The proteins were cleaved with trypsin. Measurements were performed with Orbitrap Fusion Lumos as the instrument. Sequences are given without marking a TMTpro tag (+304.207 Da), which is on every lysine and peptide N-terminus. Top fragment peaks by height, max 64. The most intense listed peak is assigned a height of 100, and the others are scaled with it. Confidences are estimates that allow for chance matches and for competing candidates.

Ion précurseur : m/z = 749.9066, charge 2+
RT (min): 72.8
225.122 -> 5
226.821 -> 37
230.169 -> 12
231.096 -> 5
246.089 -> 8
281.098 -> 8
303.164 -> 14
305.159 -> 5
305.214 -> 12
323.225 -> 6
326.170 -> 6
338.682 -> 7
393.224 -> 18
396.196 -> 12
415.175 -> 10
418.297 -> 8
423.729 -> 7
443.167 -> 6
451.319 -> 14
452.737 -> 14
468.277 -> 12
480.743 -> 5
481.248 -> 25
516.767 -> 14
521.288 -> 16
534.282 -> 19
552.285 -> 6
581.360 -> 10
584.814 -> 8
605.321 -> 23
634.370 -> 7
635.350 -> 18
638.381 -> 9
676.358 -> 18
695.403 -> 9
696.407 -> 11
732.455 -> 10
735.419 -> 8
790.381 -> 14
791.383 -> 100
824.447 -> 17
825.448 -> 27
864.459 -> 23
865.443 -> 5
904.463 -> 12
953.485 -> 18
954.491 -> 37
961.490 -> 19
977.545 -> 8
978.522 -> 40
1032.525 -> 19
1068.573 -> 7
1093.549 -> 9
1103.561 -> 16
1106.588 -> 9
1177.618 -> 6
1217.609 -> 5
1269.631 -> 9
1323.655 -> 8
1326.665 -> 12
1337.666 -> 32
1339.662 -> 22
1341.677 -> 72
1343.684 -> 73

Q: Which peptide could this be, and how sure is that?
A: TDITELEAFR
Assignment confidence: confident

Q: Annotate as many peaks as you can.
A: 305.159 -> y2-17, 305.214 -> tag ion, 393.224 -> y3, 481.248 -> y8-17^2+, 521.288 -> b2, 634.370 -> b3, 635.350 -> y5, 735.419 -> b4, 864.459 -> b5, 865.443 -> y7, 961.490 -> y8-17, 977.545 -> b6, 978.522 -> y8, 1093.549 -> y9, 1106.588 -> b7, 1177.618 -> b8
Looks chimeric with: NDAADLGAAGGM[Oxidation]GGMGGMGGMM, charge 3, m/z 750.32; its peaks: 281.098 -> y2, 534.282 -> b2, 605.321 -> b3, 676.358 -> b4, 791.383 -> b5, 904.463 -> b6, 1032.525 -> b8, 1103.561 -> b9, 1217.609 -> b11